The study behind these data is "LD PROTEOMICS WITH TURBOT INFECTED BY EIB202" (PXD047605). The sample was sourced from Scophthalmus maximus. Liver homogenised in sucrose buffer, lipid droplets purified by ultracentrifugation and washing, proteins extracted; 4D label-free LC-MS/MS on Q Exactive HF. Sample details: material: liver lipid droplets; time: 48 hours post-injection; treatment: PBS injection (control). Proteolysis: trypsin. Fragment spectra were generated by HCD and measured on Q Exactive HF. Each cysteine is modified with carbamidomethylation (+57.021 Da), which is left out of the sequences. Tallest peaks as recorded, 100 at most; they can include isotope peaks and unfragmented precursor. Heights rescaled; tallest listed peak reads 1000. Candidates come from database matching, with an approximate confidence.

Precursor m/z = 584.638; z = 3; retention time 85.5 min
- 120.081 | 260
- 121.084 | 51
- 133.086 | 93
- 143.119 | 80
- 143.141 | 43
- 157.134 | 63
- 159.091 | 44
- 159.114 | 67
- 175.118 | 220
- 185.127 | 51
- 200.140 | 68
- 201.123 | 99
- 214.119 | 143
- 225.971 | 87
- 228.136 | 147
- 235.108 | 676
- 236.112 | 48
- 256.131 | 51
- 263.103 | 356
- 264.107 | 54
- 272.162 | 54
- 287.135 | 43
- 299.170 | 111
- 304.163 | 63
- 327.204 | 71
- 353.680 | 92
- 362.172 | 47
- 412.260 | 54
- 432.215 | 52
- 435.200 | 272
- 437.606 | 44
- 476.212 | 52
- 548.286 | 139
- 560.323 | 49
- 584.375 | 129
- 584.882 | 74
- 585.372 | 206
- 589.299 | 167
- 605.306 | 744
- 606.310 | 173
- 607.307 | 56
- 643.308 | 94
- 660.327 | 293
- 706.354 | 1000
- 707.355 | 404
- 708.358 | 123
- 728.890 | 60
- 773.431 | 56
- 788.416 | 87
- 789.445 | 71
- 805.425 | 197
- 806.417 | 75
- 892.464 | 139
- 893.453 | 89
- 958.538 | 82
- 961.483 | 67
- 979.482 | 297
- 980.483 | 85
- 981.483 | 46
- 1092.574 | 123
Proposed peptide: DFVNLALSSVTGLMER
Chance of being right: 0.99
Close rivals: none
Mods: none; Intensity explained: 82%; Bonds covered: 14 of 15; Neutral mass: 1750.892 Da
Interpreted peaks:
Imm-F 120.081
Imm-F+i 121.084
LA-CO internal 157.134
y1 175.118
LA internal 185.127
NL-CO internal 200.140
LS internal 201.123
VN internal 214.119
NL internal 228.136
a2 235.108
a2+i 236.112
b2 263.103
b2+i 264.107
ALS internal 272.162
y2-NH3 287.135
NLA internal 299.170
y2 304.163
VNL internal 327.204
y6²⁺ 353.680
b3 362.172
y3 435.200
b4 476.212
y4 548.286
b5 589.299
y5 605.306
y5+i 606.310
b6-NH3 643.308
b6 660.327
y6 706.354
y6+i 707.355
y6+2i 708.358
b7 773.431
y7 805.425
y8 892.464
y9-H2O 961.483
y9 979.482
y9+i 980.483
y9+2i 981.483
y10 1092.574